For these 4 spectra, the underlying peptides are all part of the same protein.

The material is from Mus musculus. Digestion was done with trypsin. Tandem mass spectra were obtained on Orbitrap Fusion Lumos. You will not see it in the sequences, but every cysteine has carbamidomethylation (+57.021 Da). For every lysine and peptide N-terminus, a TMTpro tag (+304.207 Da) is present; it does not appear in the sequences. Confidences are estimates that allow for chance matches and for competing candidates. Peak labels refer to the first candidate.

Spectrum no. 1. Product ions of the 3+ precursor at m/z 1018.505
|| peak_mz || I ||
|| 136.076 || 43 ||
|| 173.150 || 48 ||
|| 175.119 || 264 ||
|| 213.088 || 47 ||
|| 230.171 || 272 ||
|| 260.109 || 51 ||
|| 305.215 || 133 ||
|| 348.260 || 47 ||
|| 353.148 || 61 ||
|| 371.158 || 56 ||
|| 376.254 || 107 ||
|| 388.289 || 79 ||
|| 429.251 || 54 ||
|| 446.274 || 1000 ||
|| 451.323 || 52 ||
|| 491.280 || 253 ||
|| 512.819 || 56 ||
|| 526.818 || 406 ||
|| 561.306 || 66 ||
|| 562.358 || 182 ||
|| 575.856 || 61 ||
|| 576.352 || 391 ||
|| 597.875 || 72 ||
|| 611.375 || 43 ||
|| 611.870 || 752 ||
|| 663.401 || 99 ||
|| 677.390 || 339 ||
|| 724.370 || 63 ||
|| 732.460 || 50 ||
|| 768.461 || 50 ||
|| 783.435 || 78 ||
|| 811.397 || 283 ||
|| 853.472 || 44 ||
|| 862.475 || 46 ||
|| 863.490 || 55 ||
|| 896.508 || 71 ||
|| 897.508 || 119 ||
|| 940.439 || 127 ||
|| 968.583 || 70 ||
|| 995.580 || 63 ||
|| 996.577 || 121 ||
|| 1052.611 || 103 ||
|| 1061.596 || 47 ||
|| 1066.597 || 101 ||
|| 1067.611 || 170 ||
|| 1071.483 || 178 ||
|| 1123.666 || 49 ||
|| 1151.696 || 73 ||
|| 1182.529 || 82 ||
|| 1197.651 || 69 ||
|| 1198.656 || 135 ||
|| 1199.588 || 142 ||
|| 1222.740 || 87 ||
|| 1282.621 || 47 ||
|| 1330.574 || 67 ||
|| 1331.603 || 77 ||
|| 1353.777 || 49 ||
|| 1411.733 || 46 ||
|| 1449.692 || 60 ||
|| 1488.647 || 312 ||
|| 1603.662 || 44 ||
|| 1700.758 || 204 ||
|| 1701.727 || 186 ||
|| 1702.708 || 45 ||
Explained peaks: 136.076 Imm-Y, 175.119 y_1, 213.088 internal PD, 260.109 internal MQ, 305.215 intact tag, 348.260 a_1, 371.158 internal PDGT, 376.254 b_1, 429.251 y_4-NH3, 446.274 y_4, 491.280 b_2, 526.818 b_4^2, 561.306 y_5, 562.358 internal KE, 576.352 b_5^2, 611.870 b_6^2, 677.390 b_7^2, 724.370 y_6, 732.460 internal KEVA, 783.435 b_9^2, 811.397 y_7, 862.475 b_11^2, 940.439 y_8, 1071.483 y_9, 1151.696 b_5, 1222.740 b_6, 1330.574 y_11, 1353.777 b_7, 1488.647 y_13, 1603.662 y_14
Possible identities: {"ADKEVAMPDGTMQMESYDGTLR": "very high, 99%"}

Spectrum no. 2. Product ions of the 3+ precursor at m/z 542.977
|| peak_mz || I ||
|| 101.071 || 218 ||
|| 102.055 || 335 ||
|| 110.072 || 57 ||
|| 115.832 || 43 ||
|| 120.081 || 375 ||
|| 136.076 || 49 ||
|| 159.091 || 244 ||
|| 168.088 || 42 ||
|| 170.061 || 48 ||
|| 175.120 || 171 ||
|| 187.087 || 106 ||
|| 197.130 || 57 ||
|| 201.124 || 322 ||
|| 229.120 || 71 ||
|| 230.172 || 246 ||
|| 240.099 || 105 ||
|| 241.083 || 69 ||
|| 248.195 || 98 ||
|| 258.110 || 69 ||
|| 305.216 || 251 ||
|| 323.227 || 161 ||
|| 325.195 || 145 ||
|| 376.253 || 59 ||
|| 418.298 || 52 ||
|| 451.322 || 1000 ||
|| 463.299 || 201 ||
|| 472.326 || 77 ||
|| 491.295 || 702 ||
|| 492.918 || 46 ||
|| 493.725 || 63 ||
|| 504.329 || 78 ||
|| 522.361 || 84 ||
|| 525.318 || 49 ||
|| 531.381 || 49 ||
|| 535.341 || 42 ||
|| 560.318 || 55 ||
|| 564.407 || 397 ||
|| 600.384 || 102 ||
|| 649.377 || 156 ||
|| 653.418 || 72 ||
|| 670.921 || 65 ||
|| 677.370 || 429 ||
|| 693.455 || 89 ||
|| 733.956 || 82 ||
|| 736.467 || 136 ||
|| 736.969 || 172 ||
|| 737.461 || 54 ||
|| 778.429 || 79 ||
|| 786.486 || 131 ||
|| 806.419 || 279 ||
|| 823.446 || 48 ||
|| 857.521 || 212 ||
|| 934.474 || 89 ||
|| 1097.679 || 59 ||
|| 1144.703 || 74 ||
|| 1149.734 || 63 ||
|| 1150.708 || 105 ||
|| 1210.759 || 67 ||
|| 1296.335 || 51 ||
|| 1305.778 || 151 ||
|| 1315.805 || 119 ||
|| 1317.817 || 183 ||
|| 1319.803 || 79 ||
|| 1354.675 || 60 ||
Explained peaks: 101.071 Imm-Q, 102.055 Imm-E, 159.091 Imm-W, 305.216 intact tag, 451.322 y_1, 463.299 a_1, 491.295 b_1, 564.407 y_2, 649.377 a_2, 677.370 b_2, 693.455 y_3, 778.429 a_3, 806.419 b_3, 934.474 b_4
Possible identities: {"WWEQEIK": "very high, 99%"}

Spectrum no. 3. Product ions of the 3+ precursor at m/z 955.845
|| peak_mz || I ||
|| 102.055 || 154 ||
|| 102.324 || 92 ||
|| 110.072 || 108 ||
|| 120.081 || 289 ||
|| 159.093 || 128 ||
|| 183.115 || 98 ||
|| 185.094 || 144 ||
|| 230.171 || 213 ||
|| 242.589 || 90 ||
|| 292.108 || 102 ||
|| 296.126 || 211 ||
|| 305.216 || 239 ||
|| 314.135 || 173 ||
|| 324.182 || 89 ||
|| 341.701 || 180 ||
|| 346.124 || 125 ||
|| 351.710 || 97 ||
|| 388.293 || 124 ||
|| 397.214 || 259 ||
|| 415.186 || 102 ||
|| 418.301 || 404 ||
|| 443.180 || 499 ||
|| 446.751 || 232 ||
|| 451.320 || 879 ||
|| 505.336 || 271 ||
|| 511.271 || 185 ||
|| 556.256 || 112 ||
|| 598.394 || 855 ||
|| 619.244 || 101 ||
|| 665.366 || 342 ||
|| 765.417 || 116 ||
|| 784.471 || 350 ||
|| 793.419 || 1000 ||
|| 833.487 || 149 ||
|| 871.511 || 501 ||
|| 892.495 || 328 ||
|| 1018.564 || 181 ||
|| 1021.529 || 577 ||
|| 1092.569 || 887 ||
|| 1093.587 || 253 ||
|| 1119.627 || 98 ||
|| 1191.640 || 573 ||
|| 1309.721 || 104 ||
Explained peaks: 102.055 Imm-E, 120.081 Imm-F, 159.093 Imm-W, 185.094 internal PS, 296.126 internal PSE-H2O, 305.216 intact tag, 314.135 internal PSE, 346.124 internal SEE, 418.301 b_1, 443.180 internal PSEE, 451.320 y_1, 505.336 b_2, 598.394 y_2, 665.366 b_3, 784.471 y_3, 793.419 b_4, 871.511 y_4, 892.495 b_5, 1018.564 y_5, 1021.529 b_6, 1092.569 b_7, 1119.627 y_6, 1191.640 b_8
Possible identities: {"ISCQVEAVPSEELTFSWFK": "very high, 99%"}

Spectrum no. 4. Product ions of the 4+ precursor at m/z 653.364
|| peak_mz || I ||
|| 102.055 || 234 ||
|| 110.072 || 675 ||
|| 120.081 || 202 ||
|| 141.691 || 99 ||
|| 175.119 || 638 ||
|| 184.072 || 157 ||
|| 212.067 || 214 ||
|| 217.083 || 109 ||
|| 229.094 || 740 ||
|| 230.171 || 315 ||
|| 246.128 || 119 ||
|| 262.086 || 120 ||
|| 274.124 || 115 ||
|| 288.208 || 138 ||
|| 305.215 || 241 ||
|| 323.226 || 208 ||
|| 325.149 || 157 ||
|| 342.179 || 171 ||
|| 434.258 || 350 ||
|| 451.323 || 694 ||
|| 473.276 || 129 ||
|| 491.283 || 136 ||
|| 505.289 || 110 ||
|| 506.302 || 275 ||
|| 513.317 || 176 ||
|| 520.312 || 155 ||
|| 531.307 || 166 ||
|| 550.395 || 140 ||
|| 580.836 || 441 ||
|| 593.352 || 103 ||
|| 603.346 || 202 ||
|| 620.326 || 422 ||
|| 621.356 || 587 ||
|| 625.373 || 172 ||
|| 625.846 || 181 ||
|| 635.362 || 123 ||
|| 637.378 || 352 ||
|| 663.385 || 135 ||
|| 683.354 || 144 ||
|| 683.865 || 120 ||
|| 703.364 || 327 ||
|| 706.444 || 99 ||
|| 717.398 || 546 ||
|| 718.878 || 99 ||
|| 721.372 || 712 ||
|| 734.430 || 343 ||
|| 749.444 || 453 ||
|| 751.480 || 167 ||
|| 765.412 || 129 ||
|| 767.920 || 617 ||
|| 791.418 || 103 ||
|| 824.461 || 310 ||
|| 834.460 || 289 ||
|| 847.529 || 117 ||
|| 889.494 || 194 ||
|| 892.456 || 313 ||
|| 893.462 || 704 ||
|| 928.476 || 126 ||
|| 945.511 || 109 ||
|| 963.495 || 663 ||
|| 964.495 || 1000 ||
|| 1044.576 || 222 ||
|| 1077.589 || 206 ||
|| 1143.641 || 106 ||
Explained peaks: 102.055 Imm-E, 110.072 Imm-H, 175.119 y_1, 246.128 internal CL-CO, 262.086 internal TC, 274.124 internal CL, 288.208 y_2, 305.215 intact tag, 434.258 b_1, 473.276 b_2-H2O, 491.283 b_2, 513.317 y_4, 531.307 y_9^2, 580.836 y_10^2, 620.326 b_3, 637.378 y_11^2, 703.364 b_4-H2O, 717.398 y_12^2, 721.372 b_4, 749.444 y_6-NH3, 767.920 y_13^2, 824.461 y_14^2, 834.460 b_5, 945.511 y_16^2, 963.495 b_6, 1044.576 y_9-NH3, 1143.641 y_10-NH3
Possible identities: {"EGETLELTCLVTGHPRPQIR": "high, 90%"}

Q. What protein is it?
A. MAM domain-containing glycosylphosphatidylinositol anchor protein 2 (Mdga2, P60755).

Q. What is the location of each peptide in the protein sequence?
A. EGETLELTCLVTGHPRPQIR (54-73), ISCQVEAVPSEELTFSWFK (357-375), ADKEVAMPDGTMQMESYDGTLR (480-501), WWEQEIK (683-689).

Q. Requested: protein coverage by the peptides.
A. 68 of the 949 residues, or 7%.